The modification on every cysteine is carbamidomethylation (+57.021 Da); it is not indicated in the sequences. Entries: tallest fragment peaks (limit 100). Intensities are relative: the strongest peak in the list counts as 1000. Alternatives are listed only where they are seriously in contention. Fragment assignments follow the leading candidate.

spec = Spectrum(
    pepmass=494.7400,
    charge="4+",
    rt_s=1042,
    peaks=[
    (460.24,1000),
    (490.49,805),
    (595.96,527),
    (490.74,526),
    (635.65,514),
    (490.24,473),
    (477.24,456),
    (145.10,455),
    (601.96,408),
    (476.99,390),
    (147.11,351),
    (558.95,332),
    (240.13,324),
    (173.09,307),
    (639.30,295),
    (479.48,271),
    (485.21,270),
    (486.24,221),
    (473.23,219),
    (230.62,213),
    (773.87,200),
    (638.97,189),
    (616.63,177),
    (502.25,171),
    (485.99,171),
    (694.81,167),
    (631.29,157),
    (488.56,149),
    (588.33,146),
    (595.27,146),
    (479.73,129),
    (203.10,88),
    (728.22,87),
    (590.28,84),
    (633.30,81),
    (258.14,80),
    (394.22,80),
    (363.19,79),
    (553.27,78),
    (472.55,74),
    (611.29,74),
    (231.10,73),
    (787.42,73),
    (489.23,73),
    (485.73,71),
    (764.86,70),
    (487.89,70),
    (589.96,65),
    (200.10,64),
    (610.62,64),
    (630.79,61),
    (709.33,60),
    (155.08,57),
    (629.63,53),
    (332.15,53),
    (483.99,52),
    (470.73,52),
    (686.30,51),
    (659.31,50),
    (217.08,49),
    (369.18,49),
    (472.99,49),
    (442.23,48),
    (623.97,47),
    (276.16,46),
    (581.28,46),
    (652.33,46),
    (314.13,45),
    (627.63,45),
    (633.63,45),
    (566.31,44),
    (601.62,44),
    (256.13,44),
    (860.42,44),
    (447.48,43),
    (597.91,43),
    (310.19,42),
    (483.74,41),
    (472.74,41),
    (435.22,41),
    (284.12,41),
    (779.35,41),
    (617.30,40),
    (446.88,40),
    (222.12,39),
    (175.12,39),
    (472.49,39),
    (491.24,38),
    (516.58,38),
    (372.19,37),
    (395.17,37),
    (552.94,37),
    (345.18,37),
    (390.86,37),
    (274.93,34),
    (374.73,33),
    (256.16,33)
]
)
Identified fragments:
  145.10 a(2)+
  147.11 y(1)+
  155.08 b(2)-H2O+
  173.09 b(2)+
  200.10 int AQ
  203.10 int TE-CO
  217.08 int SE
  230.62 y(4)++
  231.10 int TE
  258.14 y(2)-H2O+
  276.16 y(2)+
  284.12 b(3)-H2O+
  314.13 int PSE
  345.18 y(3)-H2O+
  363.19 y(3)+
  394.22 y(7)++
  435.22 y(12)+++
  442.23 y(4)-H2O+
  460.24 y(4)+
  473.23 y(13)+++
  476.99 y(17)++++
  477.24 y(17)++++ isotope
  490.24 p-H2O++++
  490.49 p-NH3++++
  490.74 p-NH3++++ isotope
  502.25 y(9)++
  558.95 y(15)+++
  566.31 y(10)++
  588.33 y(5)+
  595.27 b(11)++
  601.96 y(16)+++
  610.62 b(17)+++
  630.79 b(12)++
  635.65 y(17)+++
  652.33 y(12)++
  686.30 b(13)-NH3++
  694.81 b(13)++
  764.86 y(14)-H2O++
  773.87 y(14)++
  787.42 y(7)+
Suggested sequence: ATEKENGDKSEAQKPSEK
Probability correct: 90%
Modifications: none; Formula: C80H134N24O34; Monoisotopic mass: 1974.9494 Da; Error: -9.4 ppm; Explained intensity: 62%; Bonds covered: 15 of 17; Protein match: Hypoxia up-regulated protein 1 (HYOU1, Q9Y4L1); Residues: 652-669; Protein's organism: Homo sapiens; Precursor neutral mass: 1974.931 Da; Residues the ladder does not order: G7-D8, S10-E11

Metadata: Source species: Homo sapiens. Sample details: material: glioblastoma cell line cells. Fragmentation = HCD.